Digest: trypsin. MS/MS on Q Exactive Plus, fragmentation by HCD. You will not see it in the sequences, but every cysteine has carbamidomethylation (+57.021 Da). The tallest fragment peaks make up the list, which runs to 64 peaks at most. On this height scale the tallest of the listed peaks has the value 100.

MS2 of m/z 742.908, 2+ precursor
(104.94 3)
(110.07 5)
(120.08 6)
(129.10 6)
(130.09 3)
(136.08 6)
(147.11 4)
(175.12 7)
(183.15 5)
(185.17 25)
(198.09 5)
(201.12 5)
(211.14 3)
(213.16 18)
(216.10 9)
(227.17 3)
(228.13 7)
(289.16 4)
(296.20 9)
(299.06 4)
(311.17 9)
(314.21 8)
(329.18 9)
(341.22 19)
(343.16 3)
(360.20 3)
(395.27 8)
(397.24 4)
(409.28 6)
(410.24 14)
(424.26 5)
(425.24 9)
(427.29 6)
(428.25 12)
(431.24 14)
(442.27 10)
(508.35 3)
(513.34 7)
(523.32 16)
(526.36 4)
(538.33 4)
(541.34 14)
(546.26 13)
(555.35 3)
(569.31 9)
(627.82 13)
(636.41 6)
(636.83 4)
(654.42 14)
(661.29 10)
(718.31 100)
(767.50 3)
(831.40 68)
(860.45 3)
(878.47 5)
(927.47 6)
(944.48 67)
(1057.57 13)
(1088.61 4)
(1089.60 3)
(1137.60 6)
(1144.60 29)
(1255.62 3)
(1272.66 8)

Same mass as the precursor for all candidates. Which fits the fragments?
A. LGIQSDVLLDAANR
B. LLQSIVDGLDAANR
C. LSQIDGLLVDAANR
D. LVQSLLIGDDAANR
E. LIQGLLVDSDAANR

It is D, LVQSLLIGDDAANR. b and y ions matched: 5 for A, 10 for B, 8 for C, 18 for D and 6 for E.

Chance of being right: 0.99
Fragment matches: 718.31 y7, 831.40 y8, 944.48 y9, 1144.60 y11, 185.17 a2, 341.22 b3, 213.16 b2, 523.32 b5-H2O, 654.42 b6, 410.24 b4-H2O, 431.24 y4, 541.34 b5, 1057.57 y10, 546.26 y5, 627.82 y12-H2O²⁺, 428.25 b4, 661.29 y6, 442.27 int. QSLL, 296.20 int. SLL-H2O, 216.10 int. QS, 311.17 int. QSL-H2O, 329.18 int. QSL, 314.21 int. SLL, 1272.66 y12, 175.12 y1, 513.34 a5, 228.13 int. VQ, 427.29 int. SLLI, 636.41 b6-H2O, 198.09 int. QS-H2O, 201.12 int. SL, 636.83 y12²⁺, 289.16 y2, 360.20 y3, 1255.62 y12-NH3, 227.17 int. LL